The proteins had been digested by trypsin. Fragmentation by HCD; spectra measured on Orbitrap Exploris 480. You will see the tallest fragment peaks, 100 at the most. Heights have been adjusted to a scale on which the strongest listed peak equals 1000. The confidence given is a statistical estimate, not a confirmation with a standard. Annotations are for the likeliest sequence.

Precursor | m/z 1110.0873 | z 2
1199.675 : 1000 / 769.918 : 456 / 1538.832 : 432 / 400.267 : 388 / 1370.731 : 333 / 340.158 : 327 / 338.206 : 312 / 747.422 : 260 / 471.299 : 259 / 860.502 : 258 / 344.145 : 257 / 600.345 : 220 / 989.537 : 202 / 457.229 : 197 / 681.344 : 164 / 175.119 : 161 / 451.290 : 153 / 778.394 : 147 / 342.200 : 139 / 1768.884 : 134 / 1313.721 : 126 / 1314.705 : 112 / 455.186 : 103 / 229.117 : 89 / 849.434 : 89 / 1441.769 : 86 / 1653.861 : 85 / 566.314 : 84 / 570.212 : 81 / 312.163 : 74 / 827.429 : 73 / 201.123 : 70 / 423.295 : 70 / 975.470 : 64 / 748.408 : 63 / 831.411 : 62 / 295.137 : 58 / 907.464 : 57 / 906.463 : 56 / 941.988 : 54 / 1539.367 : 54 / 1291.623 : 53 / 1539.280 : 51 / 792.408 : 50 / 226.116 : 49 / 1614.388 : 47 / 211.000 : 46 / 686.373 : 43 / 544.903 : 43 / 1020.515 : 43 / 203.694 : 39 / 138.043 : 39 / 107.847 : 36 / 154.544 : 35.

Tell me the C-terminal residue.
It is arginine (R).

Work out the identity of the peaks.
ion	m/z
y(1)	175.119
y(3)	400.267
y(4)	471.299
y(5)	600.345
y(6)	747.422
y(7)	860.502
y(8)	989.537
y(10)	1199.675
y(11)	1313.721
y(12)	1370.731
y(13)	1441.769
y(14)	1538.832
y(14)^2	769.918
y(15)	1653.861
y(15)^2	827.429
y(16)	1768.884
b(3)	338.206
b(4)	451.290
b(5)	566.314
b(6)	681.344
b(7)	778.394
b(8)	849.434
b(9)	906.463
b(8)-18	831.411
a(4)	423.295
int LD-28	201.123
int PAG	226.116
int LD	229.117
int PAGN	340.158
int LLD	342.200
int LDD	344.145
int LLDD	457.229
b(9) 13C	907.464

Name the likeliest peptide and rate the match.
(-17.03)-QILLDDPAGNPIELFEAPKR
Estimated probability: 99%

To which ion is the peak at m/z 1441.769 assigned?
The peak at m/z 1441.769 is assigned to y(13), which represents the last 13 residues (AGNPIELFEAPKR), charge 1+.

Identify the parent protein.
VOC domain-containing protein (RL3182, Q1MEF7, Rhizobium johnstonii), residues 108 to 127 (not unique: other genes encoding it, 10).

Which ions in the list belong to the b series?
b3, b4, b5, b6, b7, b8 and b9.

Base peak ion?
The peak at m/z 1199.675 is the ion y(10), which here means the last 10 residues (PIELFEAPKR), charge 1+.